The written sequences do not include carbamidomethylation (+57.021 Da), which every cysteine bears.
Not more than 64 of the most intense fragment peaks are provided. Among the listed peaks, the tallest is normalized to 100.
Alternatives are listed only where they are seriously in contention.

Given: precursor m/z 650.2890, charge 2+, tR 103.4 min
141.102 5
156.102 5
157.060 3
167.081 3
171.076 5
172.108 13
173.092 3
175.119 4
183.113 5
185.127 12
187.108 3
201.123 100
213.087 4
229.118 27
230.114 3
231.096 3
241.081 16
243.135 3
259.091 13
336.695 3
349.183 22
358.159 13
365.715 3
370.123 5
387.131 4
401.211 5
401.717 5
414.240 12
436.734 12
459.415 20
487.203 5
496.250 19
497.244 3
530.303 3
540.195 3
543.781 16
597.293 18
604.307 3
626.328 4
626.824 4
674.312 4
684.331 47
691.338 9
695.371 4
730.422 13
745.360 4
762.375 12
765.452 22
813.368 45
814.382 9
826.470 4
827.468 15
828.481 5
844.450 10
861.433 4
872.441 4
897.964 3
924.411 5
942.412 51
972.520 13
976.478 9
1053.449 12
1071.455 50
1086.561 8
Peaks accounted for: y1 = 175.12; a2 = 201.12; b2 = 229.12; int(Q[Deamidated]E-CO) = 231.10; int(Q[Deamidated]E-H2O) = 241.08; int(IQ[Deamidated]) = 243.14; int(Q[Deamidated]E) = 259.09; y3 = 349.18; b3 = 358.16; b4 = 487.20; y4 = 496.25; y5 = 597.29; y6 = 684.33; y7 = 813.37; y8-H2O = 924.41; y8 = 942.41; y9-H2O = 1053.45; y9 = 1071.46
Proposed peptide: DIQ[Deamidated]EESTFSSR
Estimated probability: 0.99
Other candidates: none found
Mods: deamidation on Q3
Calculated mass: 1298.5626 Da
Precursor mass error: +0.6 ppm
Bond coverage: 8 of 10
Source protein: Leucine-rich PPR motif-containing protein, mitochondrial (LRPPRC, P42704)
Location: 67-77
Species: Homo sapiens
Observed mass: 1298.563 Da
Order not shown by the fragments: D1-I2

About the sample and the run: organism=Homo sapiens. Sample conditions: strain: U2OS; material: whole cell lysate; method: SILAC (light vs heavy arginine), Q Exactive Top10 DDA. The proteins had been digested by trypsin. Ion dissociation was performed by HCD.